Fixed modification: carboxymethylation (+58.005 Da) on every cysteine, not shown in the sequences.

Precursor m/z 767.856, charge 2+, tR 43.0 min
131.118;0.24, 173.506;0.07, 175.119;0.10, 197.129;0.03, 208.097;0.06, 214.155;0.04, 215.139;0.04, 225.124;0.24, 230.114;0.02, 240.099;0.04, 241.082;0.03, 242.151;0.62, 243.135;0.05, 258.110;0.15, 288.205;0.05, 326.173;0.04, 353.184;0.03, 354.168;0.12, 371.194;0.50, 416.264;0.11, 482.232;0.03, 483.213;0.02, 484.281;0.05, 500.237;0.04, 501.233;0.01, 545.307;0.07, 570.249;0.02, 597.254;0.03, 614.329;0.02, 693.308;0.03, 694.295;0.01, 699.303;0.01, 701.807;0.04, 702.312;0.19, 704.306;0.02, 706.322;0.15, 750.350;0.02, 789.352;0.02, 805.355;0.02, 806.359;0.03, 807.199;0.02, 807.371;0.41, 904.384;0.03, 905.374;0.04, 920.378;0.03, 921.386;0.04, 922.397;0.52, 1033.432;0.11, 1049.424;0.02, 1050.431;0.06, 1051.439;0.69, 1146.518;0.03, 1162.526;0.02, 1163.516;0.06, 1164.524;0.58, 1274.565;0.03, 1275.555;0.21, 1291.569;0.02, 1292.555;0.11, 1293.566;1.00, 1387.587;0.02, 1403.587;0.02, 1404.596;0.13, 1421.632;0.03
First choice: IQELEDTCEQLR
Conf.: 99%
Also possible: nothing close
Molecular formula: C62H103N17O26S | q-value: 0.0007 | From protein: Paramyosin (MEDL_24660, A0A8S3RM96) | Species: Mytilus edulis | Neutral mass: 1533.697 Da
Explained peaks: 175.119 y1, 214.155 a2, 215.139 int EL-CO, 225.124 b2-NH3, 230.114 int QE-CO, 240.099 int QE-H2O, 242.151 b2, 243.135 int EL, 258.110 int QE, 288.205 y2, 353.184 b3-H2O, 354.168 b3-NH3, 371.194 b3, 416.264 y3, 484.281 b4, 500.237 int QELE, 545.307 y4, 702.312 y11-H2O 2+, 706.322 y5, 789.352 y6-H2O, 807.371 y6, 904.384 y7-H2O, 905.374 y7-NH3, 922.397 y7, 1033.432 y8-H2O, 1051.439 y8, 1146.518 y9-H2O, 1164.524 y9, 1275.555 y10-H2O, 1293.566 y10, 1404.596 y11-NH3, 1421.632 y11

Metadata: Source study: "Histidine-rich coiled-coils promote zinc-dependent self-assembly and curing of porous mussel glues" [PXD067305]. The origin of the sample is Mytilus edulis. Protein digestion was performed with trypsin. The mass spectrometer was Orbitrap Fusion.